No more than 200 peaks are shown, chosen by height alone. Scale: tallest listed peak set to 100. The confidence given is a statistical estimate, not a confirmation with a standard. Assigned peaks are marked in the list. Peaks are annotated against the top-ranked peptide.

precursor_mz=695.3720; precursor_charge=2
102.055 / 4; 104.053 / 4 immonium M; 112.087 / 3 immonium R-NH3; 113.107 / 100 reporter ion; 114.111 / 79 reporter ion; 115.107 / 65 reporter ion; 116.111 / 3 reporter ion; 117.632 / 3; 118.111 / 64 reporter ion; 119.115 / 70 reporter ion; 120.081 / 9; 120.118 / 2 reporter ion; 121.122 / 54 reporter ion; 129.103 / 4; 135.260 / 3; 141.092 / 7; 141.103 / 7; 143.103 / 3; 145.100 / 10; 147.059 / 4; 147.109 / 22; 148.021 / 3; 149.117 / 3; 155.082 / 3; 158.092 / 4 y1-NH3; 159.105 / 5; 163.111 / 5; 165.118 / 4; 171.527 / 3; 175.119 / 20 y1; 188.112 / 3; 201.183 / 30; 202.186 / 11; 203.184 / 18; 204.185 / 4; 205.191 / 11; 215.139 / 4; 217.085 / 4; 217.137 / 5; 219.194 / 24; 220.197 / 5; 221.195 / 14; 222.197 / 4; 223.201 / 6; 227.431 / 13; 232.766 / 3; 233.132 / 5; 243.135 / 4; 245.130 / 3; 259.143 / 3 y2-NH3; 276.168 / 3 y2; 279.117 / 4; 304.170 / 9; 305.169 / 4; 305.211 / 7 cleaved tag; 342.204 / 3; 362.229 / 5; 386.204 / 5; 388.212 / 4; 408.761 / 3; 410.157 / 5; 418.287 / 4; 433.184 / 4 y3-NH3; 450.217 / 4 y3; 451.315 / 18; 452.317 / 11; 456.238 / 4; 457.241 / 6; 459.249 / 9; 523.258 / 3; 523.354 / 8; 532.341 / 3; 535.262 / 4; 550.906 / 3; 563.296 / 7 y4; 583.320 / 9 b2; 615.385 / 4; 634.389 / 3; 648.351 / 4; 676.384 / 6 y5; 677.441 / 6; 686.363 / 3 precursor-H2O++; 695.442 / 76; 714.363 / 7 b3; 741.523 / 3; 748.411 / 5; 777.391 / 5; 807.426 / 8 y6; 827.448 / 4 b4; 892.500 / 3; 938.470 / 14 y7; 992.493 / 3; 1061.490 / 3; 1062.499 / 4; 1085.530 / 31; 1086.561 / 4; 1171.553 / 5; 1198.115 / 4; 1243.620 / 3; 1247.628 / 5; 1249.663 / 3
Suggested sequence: [+304.2054]-FMMILC[+71.0371]TR, good, 90%
Theoretical neutral mass: 1388.7285 Da
Precursor mass error: +0.7 ppm
Matched intensity: 50%
Bonds covered: 7 of 7
Neutral mass: 1388.729 Da

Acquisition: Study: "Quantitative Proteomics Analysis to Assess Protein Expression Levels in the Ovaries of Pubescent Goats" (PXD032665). The sample was sourced from Capra hircus. Conditions of this sample: strain: Anhui white goat; material: ovary; itraq mix: prepubertal and pubertal ovaries. The protease here was trypsin. The mass spectrometer used for acquisition was Q Exactive HF.